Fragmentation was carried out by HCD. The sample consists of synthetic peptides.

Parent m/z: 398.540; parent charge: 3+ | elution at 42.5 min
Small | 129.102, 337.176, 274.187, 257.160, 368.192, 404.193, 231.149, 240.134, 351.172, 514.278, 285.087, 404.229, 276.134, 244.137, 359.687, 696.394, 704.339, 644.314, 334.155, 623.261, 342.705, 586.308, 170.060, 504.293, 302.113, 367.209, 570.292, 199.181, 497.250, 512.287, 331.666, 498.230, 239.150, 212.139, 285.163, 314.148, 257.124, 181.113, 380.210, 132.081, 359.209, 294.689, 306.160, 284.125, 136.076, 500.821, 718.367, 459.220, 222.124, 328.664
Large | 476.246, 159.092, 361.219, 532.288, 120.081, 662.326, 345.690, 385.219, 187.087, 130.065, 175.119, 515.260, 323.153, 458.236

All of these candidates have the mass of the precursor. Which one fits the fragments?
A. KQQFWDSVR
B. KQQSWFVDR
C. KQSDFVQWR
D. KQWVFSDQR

A

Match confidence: 0.99
Labelled peaks: 120.081: b2-H2O²⁺ | 159.092: imm(W) | 175.119: y1 | 181.113: y3²⁺ | 239.150: b2-H2O | 240.134: b2-NH3 | 257.124: int. QQ | 257.160: b2 | 274.187: y2 | 276.134: int. QF | 302.113: int. WD | 306.160: int. FW-CO | 323.153: y5-NH3²⁺ | 331.666: y5²⁺ | 334.155: int. FW | 351.172: b5-NH3²⁺ | 359.687: b5²⁺ | 361.219: y3 | 367.209: b3-H2O | 368.192: b3-NH3 | 385.219: b3 | 404.193: int. QQF | 458.236: y4-H2O | 459.220: y4-NH3 | 476.246: y4 | 504.293: a4 | 514.278: b4-H2O | 515.260: b4-NH3 | 532.288: b4 | 644.314: y5-H2O | 662.326: y5 | 718.367: b5